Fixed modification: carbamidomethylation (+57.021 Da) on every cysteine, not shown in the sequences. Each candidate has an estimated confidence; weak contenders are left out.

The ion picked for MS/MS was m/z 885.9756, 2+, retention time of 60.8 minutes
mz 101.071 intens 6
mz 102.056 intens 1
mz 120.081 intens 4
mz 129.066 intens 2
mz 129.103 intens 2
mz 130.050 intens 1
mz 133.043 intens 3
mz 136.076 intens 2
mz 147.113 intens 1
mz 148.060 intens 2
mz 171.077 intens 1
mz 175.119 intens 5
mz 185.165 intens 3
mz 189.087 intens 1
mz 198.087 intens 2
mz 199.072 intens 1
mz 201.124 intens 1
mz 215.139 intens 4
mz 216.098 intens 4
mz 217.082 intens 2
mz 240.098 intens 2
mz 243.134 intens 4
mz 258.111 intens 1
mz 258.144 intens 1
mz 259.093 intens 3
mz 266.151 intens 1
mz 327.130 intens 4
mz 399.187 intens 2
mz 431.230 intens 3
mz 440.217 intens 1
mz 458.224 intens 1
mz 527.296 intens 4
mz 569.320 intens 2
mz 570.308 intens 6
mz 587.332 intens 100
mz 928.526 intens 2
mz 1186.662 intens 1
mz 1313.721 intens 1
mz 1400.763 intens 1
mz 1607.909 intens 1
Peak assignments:
  101.07 imm Q
  102.06 imm E
  120.08 imm F
  129.07 internal GA
  175.12 y1
  198.09 internal QS-H2O
  215.14 a2
  216.10 internal QS
  243.13 b2
  258.14 internal SGL
  266.15 internal PPA
  440.22 b4-H2O
  458.22 b4
  570.31 y5-NH3
  587.33 y5
  928.53 y8
  1313.72 y13
  1400.76 y14
Top hit: IEQSGASGLLIDPPAFR
Conf.: strong, 90%
Chemical formula: C79H127N21O25
Theoretical neutral mass: 1769.9312 Da
Matched intensity: 77%
Bonds covered: 6 of 16
Precursor neutral mass: 1769.937 Da
Residues the ladder does not order: I1-E2, G5-L9, L10-D12, P13-F16

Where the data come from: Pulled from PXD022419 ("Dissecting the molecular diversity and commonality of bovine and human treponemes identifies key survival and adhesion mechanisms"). Experimental condition: material: cell pellet. Cleavage enzyme: trypsin. Mass spectrometer: Q Exactive.